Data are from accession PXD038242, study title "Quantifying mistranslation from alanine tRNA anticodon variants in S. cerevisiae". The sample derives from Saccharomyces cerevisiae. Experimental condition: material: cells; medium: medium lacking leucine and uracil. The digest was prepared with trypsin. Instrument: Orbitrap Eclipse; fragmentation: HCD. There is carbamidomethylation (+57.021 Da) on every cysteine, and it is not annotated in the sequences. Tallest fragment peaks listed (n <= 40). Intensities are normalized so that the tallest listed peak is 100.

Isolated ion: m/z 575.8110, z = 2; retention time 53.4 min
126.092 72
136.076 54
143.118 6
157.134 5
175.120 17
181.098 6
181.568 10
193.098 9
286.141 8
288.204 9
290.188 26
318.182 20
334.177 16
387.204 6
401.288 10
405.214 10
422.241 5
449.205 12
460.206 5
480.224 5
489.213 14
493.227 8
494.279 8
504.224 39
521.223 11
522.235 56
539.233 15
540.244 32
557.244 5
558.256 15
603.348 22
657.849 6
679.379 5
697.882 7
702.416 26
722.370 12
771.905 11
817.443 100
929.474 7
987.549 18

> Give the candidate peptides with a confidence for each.
YK(ac)DVSDLIR (secure, 99%)

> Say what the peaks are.
* 126.092 = immonium K(ac)-NH3
* 136.076 = immonium Y
* 143.118 = immonium K(ac)
* 175.120 = y1+
* 286.141 = K(ac)D internal
* 288.204 = y2+
* 334.177 = b2+
* 401.288 = y3+
* 449.205 = b3+
* 494.279 = y8++
* 603.348 = y5+
* 702.416 = y6+
* 817.443 = y7+
* 987.549 = y8+